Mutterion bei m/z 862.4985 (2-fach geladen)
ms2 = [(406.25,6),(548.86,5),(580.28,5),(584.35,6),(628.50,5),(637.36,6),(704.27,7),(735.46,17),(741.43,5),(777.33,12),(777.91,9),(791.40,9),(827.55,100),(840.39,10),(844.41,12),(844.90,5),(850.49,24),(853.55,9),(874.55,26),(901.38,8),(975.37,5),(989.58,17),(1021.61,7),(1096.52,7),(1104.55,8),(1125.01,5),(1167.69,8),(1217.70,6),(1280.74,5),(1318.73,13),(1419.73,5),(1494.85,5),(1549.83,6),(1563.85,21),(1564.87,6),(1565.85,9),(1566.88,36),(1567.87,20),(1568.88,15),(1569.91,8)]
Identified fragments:
628.50: y6
874.55: y8 +FV
989.58: y9 +D
1104.55: y10 +D
1217.70: y11 +L
1318.73: y12 +T
406.25: b1 +(tmtpro)-T
735.46: b4 +TLD
850.49: b5 +D
1096.52: b7 +FV
1167.69: b8 +A
1280.74: b9 +L
1549.83: b12 +GLV
853.55: precursor-H2O²⁺
Assignment: (tmtpro)-TTLDDFVALGLVR
Match confidence: 0.99
Monoisotopic mass: 1722.9841 Da
Share of listed intensity explained: 32%
Bonds covered: 9 of 12
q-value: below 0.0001

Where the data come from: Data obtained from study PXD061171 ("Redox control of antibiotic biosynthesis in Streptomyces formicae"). Taxon: Streptomyces formicae. The sample: material: whole-cell biomass; medium: SFM agar; time: 5 days growth. Digestion was done with trypsin. Note that the data were acquired on Orbitrap Eclipse with CID fragmentation. Low-resolution MS/MS; allow 0.5 m/z on fragment masses.